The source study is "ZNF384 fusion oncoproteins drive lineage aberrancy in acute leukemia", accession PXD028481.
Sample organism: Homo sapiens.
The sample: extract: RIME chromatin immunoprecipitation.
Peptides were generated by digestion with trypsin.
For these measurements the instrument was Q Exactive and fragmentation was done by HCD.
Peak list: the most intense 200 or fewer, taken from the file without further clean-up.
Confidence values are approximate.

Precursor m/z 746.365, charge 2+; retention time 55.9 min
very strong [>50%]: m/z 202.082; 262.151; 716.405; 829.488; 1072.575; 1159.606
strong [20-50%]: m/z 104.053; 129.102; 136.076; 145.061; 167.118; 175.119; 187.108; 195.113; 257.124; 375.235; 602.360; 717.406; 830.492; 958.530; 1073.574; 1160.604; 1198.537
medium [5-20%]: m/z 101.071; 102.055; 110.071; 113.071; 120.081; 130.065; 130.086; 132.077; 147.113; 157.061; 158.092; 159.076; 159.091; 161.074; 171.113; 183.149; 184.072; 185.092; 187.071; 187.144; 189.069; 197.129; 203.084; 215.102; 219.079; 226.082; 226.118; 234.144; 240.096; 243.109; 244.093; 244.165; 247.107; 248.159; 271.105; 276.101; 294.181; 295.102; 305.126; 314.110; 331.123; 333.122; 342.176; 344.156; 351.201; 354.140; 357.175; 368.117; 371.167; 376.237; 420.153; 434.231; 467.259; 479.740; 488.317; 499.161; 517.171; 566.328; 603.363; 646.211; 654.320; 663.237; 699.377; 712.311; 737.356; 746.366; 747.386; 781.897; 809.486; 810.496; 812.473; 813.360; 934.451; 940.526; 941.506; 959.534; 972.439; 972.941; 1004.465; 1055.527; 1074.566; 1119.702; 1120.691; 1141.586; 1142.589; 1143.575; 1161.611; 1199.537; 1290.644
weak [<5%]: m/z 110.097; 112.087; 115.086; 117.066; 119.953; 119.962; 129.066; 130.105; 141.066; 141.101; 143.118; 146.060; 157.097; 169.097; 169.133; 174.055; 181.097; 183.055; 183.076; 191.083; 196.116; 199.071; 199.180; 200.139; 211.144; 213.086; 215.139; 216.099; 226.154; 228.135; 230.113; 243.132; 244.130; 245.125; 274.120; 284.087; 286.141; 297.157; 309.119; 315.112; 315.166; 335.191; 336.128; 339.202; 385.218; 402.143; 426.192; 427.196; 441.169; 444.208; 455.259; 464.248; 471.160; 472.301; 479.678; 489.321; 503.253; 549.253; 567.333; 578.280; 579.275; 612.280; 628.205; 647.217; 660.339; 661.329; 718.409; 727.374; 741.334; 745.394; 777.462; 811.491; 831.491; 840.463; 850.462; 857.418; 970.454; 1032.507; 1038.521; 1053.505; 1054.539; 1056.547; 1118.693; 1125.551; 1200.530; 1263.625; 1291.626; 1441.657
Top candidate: SGGMSNELNNIISR
Certainty: 99%
Next best: none found
PTMs: none
Formula: C59H102N20O23S
Calculated mass: 1490.7147 Da
Matched intensity: 53%
Bond coverage: 12 of 13
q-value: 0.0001
From protein: ATP-citrate synthase (ACLY, P53396)
Protein's organism: Homo sapiens
Neutral mass: 1490.715 Da
Order not fixed by the main ion series: S1-G2
Ion assignments: 175.119 [y1] | 262.151 [y2] | 375.235 [y3] | 488.317 [y4] | 602.360 [y5] | 716.405 [y6] | 829.488 [y7] | 958.530 [y8] | 1072.575 [y9] | 1159.606 [y10] | 1290.644 [y11] | 145.061 [b2] | 202.082 [b3] | 333.122 [b4] | 420.153 [b5] | 663.237 [b7] | 158.092 [y1-NH3] | 245.125 [y2-NH3] | 699.377 [y6-NH3] | 940.526 [y8-H2O] | 941.506 [y8-NH3] | 1141.586 [y10-H2O] | 184.072 [b3-H2O] | 402.143 [b5-H2O] | 517.171 [b6-NH3] | 646.211 [b7-NH3] | 117.066 [a2] | 305.126 [a4] | 737.356 [p-H2O++] | 746.366 [p++] | 161.074 [GM-CO internal] | 189.069 [GM internal] | 191.083 [MS-CO internal] | 200.139 [LN-CO internal] | 215.139 [EL-CO internal] | 216.099 [NE-CO internal] | 219.079 [MS internal] | 226.082 [NE-H2O internal] | 228.135 [LN internal] | 243.132 [EL internal] | 244.093 [NE internal] | 276.101 [GMS internal] | 331.123 [SNE internal] | 342.176 [LNN internal] | 357.175 [NEL internal] | 444.208 [SNEL internal] | 455.259 [LNNI internal] | 102.055 [E immonium] | 104.053 [M immonium] | 112.087 [R-NH3 immonium] | 203.084 [b3 isotope] | 376.237 [y3 isotope] | 489.321 [y4 isotope] | 603.363 [y5 isotope] | 647.217 [b7-NH3 isotope] | 717.406 [y6 isotope] | 718.409 [y6 2nd isotope] | 830.492 [y7 isotope] | 831.491 [y7 2nd isotope] | 959.534 [y8 isotope] | 1073.574 [y9 isotope] | 1160.604 [y10 isotope] | 1161.611 [y10 2nd isotope]